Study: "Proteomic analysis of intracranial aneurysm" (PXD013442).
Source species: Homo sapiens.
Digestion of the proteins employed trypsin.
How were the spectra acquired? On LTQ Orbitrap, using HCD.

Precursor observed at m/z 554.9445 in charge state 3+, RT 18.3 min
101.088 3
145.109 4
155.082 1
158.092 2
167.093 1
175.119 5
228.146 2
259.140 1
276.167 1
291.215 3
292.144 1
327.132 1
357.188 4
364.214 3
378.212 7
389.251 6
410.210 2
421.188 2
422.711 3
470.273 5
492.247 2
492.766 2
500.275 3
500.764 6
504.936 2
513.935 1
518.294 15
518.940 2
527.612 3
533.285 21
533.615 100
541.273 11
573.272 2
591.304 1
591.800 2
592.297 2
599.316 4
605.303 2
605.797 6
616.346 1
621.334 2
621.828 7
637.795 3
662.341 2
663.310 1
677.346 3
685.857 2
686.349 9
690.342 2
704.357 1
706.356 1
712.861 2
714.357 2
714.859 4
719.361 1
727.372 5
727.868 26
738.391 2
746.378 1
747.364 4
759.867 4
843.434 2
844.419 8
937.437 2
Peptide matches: {"[+144.1021]-M[+15.9949]ELERPGGN[+0.9840]EITR": "confident, 99%"}
Elemental formula: C65[13C]3H115N20[15N]O25S
Calculated monoisotopic mass: 1661.8165 Da
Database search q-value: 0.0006
Protein: Fibrinogen alpha chain (FGA, P02671)
Protein positions: 259-271
Order not fixed by the main ion series: L3-E4, G8-N9
Fragment ions:
101.088 3 unknown
145.109 4 intact tag
155.082 1 unknown
158.092 2 y1-NH3
167.093 1 unknown
175.119 5 y1
228.146 2 unknown
259.140 1 y2-NH3
276.167 1 y2
291.215 3 unknown
292.144 1 b1
327.132 1 PGGN[+0.9840] internal
357.188 4 b2-CH4SO
364.214 3 unknown
378.212 7 unknown
389.251 6 y3
410.210 2 b5++
421.188 2 b2
422.711 3 y8++
470.273 5 b3-CH4SO
492.247 2 y9-NH3++
492.766 2 unknown
500.275 3 unknown
500.764 6 y9++
504.936 2 unknown
513.935 1 unknown
518.294 15 y4
518.940 2 unknown
527.612 3 unknown
533.285 21 unknown
533.615 100 precursor-CH4SO+++
541.273 11 unknown
573.272 2 b9++
591.304 1 unknown
591.800 2 unknown
592.297 2 unknown
599.316 4 b4-CH4SO
605.303 2 unknown
605.797 6 unknown
616.346 1 unknown
621.334 2 unknown
621.828 7 y11++
637.795 3 b10++
662.341 2 unknown
663.310 1 b4
677.346 3 y12-H2O++
685.857 2 unknown
686.349 9 y12++
690.342 2 y6
704.357 1 unknown
706.356 1 unknown
712.861 2 unknown
714.357 2 unknown
714.859 4 unknown
719.361 1 unknown
727.372 5 unknown
727.868 26 unknown
738.391 2 unknown
746.378 1 unknown
747.364 4 y7
759.867 4 unknown
843.434 2 unknown
844.419 8 y8
937.437 2 unknown